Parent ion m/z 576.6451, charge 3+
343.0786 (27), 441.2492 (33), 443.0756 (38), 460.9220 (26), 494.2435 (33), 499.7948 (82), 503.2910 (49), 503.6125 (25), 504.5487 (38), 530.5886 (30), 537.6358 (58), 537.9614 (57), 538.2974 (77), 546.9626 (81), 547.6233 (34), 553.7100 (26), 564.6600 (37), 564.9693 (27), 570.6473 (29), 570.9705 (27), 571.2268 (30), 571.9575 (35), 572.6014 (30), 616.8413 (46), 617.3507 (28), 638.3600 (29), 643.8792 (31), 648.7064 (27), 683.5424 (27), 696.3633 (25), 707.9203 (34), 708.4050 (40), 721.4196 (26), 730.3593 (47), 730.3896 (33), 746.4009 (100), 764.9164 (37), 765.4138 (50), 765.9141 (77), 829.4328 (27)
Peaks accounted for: 730.3593 -> y6, 829.4328 -> y7, 764.9164 -> y13^2+, 499.7948 -> b9^2+, 616.8413 -> b11^2+, 746.4009 -> b13^2+, 441.2492 -> b8-18^2+, 570.6473 -> prec-18^3+, 570.9705 -> prec-17^3+, 494.2435 -> internal YAKM, 765.4138 -> y13^2+ isotope, 765.9141 -> y13^2+ 2nd isotope
Candidates, best first: {"AQKDKEKAVYAKMFA": "90%"}
Formula: C78H126N20O22S
Precursor error: +3.4 ppm
From protein: Peptidyl-prolyl cis-trans isomerase D (Ppid, Q9CR16)
Location: 356-370
Protein's organism: Mus musculus
Neutral mass: 1726.913 Da
Stretches of unproven order: A1-Q2, K3-A8, Y10-A11, K12-M13, F14-A15

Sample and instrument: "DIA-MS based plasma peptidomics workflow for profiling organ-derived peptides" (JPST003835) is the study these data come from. The biological material was derived from Mus musculus. The sample: material: liver; extract: endogenous peptide extract. Digestion enzyme: none used. Mass spectrometer used: timsTOF HT.